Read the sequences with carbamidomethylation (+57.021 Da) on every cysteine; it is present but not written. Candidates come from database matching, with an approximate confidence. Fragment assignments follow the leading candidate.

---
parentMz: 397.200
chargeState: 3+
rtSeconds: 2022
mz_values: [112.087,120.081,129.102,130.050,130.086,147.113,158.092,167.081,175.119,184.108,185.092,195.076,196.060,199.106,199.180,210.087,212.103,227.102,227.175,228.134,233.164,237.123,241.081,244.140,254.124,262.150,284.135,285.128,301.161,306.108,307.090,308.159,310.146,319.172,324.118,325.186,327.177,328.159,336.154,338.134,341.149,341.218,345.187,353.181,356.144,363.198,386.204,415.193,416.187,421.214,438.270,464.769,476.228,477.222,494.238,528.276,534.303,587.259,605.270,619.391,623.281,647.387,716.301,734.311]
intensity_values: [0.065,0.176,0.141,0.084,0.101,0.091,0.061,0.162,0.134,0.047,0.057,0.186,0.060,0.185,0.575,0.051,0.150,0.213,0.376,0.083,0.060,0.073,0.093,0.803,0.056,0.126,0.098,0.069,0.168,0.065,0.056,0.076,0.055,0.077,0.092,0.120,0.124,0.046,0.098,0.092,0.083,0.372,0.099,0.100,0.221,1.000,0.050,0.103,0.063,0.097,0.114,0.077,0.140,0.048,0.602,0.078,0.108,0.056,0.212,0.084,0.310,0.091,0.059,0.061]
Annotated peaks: y(1) at 175.119 | y(2) at 262.150 | y(3) at 363.198 | y(4) at 494.238 | y(5) at 623.281 | b(2) at 227.175 | b(3) at 341.218 | b(4) at 438.270 | y(1)-17 at 158.092 | y(2)-18 at 244.140 | y(3)-18 at 345.187 | y(4)-18 at 476.228 | y(5)-18 at 605.270 | y(6)-18 at 734.311 | y(7)-18^2 at 416.187 | a(2) at 199.180 | NP-28 internal at 184.108 | PE-28 internal at 199.106 | NP internal at 212.103 | PE internal at 227.102 | LN internal at 228.134 | LNP internal at 325.186 | PEE-18 internal at 338.134 | PEE internal at 356.144 | imm R-17 at 112.087
Matches: {"LLNPEEMTSR": "99%"}
Cleavages seen: 8 of 9 | From protein: Protein arginine N-methyltransferase 8 (PRMT8, Q9NR22)

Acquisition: Taxon: Homo sapiens. enzyme=trypsin. The spectra were recorded with HCD fragmentation.